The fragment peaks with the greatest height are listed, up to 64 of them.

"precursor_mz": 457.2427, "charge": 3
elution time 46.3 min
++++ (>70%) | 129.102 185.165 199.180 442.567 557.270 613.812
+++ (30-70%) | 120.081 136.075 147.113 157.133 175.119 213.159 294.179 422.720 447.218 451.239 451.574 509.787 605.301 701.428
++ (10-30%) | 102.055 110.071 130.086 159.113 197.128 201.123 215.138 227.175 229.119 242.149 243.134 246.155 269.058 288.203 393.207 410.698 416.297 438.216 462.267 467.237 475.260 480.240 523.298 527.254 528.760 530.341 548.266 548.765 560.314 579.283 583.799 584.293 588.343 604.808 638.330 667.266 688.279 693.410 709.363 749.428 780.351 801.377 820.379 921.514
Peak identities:
immonium Y	136.08
y1+	175.12
a2+	185.17
b2+	213.16
y2+	288.20
y3+	416.30
precursor-H2O+++	451.24
precursor-H2O+++ isotope	451.57
y8++	528.76
y4+	530.34
y9++	579.28
y5+	693.41
Top candidate: VLTPDLYNKLR plus a calcium ion in place of two protons (+37.947 Da), site not determined (probable)
Organism: Mus musculus | Observed mass: 1368.706 Da

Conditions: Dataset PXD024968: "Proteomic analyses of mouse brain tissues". Species: Mus musculus. Proteins were cut into peptides with trypsin. Fragmentation: HCD; instrument: Q Exactive HF.